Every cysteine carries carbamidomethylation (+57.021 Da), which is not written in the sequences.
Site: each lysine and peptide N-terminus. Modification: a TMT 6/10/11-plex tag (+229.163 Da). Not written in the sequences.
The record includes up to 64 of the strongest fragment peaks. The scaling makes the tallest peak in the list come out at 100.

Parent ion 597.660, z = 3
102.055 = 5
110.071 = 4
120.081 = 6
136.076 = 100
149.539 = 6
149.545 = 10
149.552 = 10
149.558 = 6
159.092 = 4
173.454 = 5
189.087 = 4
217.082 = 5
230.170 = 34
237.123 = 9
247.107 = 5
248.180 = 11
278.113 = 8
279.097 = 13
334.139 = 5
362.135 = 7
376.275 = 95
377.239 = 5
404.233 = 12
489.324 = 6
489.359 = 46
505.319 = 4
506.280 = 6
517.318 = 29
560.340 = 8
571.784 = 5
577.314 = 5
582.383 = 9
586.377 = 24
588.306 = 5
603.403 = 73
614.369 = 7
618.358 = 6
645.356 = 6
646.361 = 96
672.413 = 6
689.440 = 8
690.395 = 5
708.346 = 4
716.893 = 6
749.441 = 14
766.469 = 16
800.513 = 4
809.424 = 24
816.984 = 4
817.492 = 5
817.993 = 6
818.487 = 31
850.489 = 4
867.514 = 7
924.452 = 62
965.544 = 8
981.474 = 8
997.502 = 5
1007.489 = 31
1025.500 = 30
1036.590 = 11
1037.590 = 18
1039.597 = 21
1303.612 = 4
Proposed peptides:
1) SSIEYDTYNLK, 99%
Formula: C75[13C]8H129N15[15N]2O26
Calculated mass: 1789.9504 Da
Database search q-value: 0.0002
Protein: Dynein axonemal heavy chain 6 (DNAH6, Q9C0G6)
Position in protein: 211-221
Order not shown by the fragments: S1-S2
Fragment annotation:
376.275 → y1
489.359 → y2
603.403 → y3
766.469 → y4
867.514 → y5
404.233 → b2
517.318 → b3
646.361 → b4
809.424 → b5
924.452 → b6
1025.500 → b7
586.377 → y3-17
749.441 → y4-17
850.489 → y5-17
1007.489 → b7-18
489.324 → a3
997.502 → a7
189.087 → internal DT-28
217.082 → internal DT
278.113 → internal YN
279.097 → internal YD
102.055 → immonium E
136.076 → immonium Y
230.170 → whole tag

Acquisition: The specimen is from Homo sapiens. The sample: material: sperm from semen; clinical group: normal. Cleaved with trypsin. Instrument: Orbitrap Fusion; fragmentation: HCD.